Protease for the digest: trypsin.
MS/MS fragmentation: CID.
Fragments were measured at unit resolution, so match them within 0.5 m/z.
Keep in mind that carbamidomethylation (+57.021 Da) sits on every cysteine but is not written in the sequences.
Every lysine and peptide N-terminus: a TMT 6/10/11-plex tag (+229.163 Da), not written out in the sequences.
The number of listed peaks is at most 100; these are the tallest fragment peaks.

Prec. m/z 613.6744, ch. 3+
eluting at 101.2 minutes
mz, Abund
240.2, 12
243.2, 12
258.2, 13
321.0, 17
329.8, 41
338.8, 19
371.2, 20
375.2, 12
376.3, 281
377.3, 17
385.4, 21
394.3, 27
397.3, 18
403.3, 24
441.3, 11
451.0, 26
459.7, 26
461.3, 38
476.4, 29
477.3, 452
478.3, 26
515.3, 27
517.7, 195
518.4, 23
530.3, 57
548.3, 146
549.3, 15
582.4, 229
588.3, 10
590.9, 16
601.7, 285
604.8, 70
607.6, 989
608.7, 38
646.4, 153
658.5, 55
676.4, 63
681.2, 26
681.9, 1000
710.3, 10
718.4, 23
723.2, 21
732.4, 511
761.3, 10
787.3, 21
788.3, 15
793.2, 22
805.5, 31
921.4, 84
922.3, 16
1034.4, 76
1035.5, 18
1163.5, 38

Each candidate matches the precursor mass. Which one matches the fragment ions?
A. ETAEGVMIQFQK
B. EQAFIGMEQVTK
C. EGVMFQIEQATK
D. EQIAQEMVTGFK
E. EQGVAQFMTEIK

Candidate C.

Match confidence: very strong
Assignments: 376.3 y1, 377.3 y1 iso1, 403.3 y5++, 459.7 y6++, 461.3 b6++, 477.3 y2, 478.3 y2 iso1, 515.3 b3, 517.7 b7++, 530.3 y3-H2O, 548.3 y3, 549.3 y3 iso1, 582.4 b8++, 607.6 parent-H2O+++, 646.4 b4 or b9++, 658.5 y4-H2O, 676.4 y4, 681.9 b10++, 732.4 b11++, 805.5 y5, 921.4 b6, 922.3 b6 iso1, 1034.4 b7, 1035.5 b7 iso1, 1163.5 b8